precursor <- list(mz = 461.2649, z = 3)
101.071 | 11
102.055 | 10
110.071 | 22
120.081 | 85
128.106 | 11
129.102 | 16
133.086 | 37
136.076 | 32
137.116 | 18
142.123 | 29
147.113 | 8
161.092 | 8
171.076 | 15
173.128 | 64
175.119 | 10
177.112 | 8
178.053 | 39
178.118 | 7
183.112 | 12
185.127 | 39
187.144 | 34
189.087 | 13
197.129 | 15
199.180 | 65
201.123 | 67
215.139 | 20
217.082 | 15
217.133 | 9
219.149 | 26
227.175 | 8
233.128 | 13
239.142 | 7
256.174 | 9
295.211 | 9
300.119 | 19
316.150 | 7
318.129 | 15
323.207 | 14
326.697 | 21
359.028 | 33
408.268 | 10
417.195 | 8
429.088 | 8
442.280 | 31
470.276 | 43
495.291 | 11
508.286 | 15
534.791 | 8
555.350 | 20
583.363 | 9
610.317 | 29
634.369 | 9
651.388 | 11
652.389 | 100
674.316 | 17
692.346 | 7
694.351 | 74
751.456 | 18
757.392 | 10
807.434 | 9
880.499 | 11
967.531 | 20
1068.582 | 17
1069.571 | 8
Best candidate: ITVTSEVPFSK(+8.01)R(+10.01) 0.99
Modified residues: a heavy SILAC label on K11 and a heavy SILAC label on R12
Theoretical neutral mass: 1380.7732 Da
Error: -0.2 ppm
Intensity explained: 32%
Bonds covered: 8 of 11
Organism: Homo sapiens
Fragment annotation: 102.055 imm E, 120.081 imm F, 185.127 y1, 187.144 a2, 197.129 b2-H2O, 215.139 b2, 300.119 TSE-H2O internal, 316.150 SEV internal, 318.129 TSE internal, 326.697 y5(2+), 408.268 y3, 417.195 VTSE internal, 534.791 y9(2+), 652.389 y5, 751.456 y6, 880.499 y7, 967.531 y8, 1068.582 y9

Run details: Species sampled: Homo sapiens. The sample: strain: HEK293; material: cells; extract: streptavidin pulldown; silac mix: light naive cells vs heavy SBP-tagged eIF4A1-expressing cells. Protease for the digest: trypsin. Data acquired on Q Exactive.